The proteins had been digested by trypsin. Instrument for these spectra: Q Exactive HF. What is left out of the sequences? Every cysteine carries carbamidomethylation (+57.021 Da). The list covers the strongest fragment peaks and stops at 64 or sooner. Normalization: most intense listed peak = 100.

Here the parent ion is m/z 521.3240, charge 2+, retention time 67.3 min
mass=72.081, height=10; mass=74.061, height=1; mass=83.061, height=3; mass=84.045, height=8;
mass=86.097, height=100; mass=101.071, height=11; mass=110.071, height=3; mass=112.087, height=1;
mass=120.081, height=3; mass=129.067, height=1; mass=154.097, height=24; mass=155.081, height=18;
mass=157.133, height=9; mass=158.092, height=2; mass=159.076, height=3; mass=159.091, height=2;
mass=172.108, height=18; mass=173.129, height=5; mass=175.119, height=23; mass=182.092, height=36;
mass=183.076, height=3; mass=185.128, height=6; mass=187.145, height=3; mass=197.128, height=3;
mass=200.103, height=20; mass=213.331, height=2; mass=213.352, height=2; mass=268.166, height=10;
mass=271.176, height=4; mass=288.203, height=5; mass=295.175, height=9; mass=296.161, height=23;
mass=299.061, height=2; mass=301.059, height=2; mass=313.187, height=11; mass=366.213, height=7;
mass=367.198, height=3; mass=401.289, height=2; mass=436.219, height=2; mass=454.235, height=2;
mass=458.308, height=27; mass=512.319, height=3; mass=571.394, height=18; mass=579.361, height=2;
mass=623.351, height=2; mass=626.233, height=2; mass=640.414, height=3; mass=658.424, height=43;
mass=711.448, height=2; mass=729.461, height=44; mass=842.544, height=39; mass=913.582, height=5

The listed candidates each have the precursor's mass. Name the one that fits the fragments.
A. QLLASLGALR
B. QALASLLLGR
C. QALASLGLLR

C, which is QALASLGLLR. Matches (b and y ions) = 3 for A, 9 for B and 11 for C.

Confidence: 0.99
Identified fragments:
* 84.045 = imm. Q-NH3
* 86.097 = imm. L/I
* 101.071 = a1+
* 112.087 = imm. R-NH3
* 157.133 = internal AL-CO
* 158.092 = y1-NH3+
* 159.076 = internal AS
* 172.108 = a2+
* 175.119 = y1+
* 182.092 = b2-H2O+
* 183.076 = b2-NH3+
* 185.128 = internal AL
* 200.103 = b2+
* 271.176 = y2-NH3+
* 288.203 = y2+
* 295.175 = b3-H2O+
* 296.161 = b3-NH3+
* 313.187 = b3+
* 366.213 = b4-H2O+
* 367.198 = b4-NH3+
* 401.289 = y3+
* 458.308 = y4+
* 512.319 = prec-H2O++
* 571.394 = y5+
* 623.351 = b7-H2O+
* 640.414 = y6-H2O+
* 658.424 = y6+
* 711.448 = y7-H2O+
* 729.461 = y7+
* 842.544 = y8+
* 913.582 = y9+